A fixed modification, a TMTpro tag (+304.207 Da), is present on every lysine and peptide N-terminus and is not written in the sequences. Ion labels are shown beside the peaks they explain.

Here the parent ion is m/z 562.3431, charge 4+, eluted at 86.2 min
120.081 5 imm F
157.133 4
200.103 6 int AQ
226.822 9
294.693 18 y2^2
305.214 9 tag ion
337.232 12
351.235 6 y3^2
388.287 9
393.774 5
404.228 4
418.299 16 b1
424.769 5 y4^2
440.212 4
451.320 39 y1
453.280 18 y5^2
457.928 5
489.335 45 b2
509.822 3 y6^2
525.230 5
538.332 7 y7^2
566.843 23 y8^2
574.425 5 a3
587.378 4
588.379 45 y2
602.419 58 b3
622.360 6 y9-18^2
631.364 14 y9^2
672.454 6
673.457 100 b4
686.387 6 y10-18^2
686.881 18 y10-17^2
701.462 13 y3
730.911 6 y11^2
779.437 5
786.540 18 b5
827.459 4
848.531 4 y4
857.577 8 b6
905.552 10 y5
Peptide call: LAIALAQEGGIGFIHK [0.99]
Modified residues: only the fixed ones
Molecular formula: C92[13C]14H174N22[15N]4O26
Theoretical neutral mass: 2245.3444 Da
Error: -0.5 ppm
Bonds covered: 15 of 15
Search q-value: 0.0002
Order not fixed by the main ion series: none

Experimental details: The digest was prepared with trypsin. Which instrument? Orbitrap Fusion Lumos.